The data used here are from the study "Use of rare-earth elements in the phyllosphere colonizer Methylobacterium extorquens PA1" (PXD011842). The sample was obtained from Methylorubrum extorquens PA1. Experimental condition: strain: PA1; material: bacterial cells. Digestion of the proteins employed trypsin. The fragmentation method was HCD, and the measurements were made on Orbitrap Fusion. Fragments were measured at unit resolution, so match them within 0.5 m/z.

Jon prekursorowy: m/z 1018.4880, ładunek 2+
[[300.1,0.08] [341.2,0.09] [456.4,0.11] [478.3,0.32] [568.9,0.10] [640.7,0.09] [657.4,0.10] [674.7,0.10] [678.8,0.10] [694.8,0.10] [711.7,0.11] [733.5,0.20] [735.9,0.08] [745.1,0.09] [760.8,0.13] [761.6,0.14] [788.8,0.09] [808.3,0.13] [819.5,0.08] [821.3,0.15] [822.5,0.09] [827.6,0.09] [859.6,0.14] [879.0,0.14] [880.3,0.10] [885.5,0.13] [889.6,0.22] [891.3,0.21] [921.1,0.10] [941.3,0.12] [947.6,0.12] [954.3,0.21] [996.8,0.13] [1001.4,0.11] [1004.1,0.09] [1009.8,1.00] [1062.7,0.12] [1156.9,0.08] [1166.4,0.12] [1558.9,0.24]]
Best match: EEGAEAQSGDRVTIDFVGR - 0.90
PTMs: none; Molecular formula: C84H134N26O33; Monoisotopic mass: 2034.9607 Da; Precursor error: +0.4 ppm; Matched intensity: 38%; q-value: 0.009; Species: Methylorubrum extorquens; Precursor neutral mass: 2034.961 Da; Order not fixed by the main ion series: E2-G9, R11-D15, F16-R19
Fragment assignments: 1009.8 is p-H2O++; 478.3 is y4; 1558.9 is b15; 889.6 is y8-NH3 or y17++; 954.3 is y18++; 859.6 is b9; 1062.7 is y9